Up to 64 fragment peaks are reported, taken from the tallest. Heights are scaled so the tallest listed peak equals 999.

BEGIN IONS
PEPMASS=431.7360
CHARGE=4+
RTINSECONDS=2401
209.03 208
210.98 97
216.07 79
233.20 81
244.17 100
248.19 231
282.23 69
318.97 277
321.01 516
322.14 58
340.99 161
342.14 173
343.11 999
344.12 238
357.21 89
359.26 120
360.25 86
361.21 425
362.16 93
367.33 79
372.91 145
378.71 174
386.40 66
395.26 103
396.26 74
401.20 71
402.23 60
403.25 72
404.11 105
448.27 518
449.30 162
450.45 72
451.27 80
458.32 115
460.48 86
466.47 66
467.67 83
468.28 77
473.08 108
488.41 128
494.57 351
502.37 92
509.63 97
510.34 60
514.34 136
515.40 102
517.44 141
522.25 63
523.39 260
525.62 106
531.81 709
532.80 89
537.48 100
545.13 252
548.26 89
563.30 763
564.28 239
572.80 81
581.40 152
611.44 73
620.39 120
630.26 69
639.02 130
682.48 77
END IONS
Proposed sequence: NEIKALHQQVDSLTK
Certainty: 0.99
Mods: none
Precursor error: -6.7 ppm
Intensity explained: 40%
Organism: Pseudomonas putida
Neutral mass: 1722.915 Da
Peaks accounted for:
a(2)+ 216.07
b(2)+ 244.17
y(2)+ 248.19
y(5)++ 282.23
b(3)+ 357.21
y(3)+ 361.21
y(3)+ M+1 362.16
y(4)+ 448.27
y(4)+ M+1 449.30
b(8)++ 467.67
y(13)+++ 494.57
b(9)++ 531.81
y(5)+ 563.30
y(5)+ M+1 564.28
b(10)++ 581.40
y(11)++ 620.39
b(11)++ 639.02
b(12)++ 682.48

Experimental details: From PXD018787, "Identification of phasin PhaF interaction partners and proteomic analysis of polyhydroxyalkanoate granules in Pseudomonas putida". Sample source (organism): Pseudomonas putida KT2440. The sample: strain: KT2440; material: soluble cell lysate, Ni-Sepharose eluate; treatment: His6-PhaF bait pull-down; medium: M63 nitrogen-limited minimal medium with 15 mM sodium octanoate; time: 24 hours; extract: Ni-Sepharose affinity elution. The sample was digested using trypsin. Run on LTQ Orbitrap Velos, fragmented with CID. Fragment masses are of low resolution, good to about 0.5 m/z.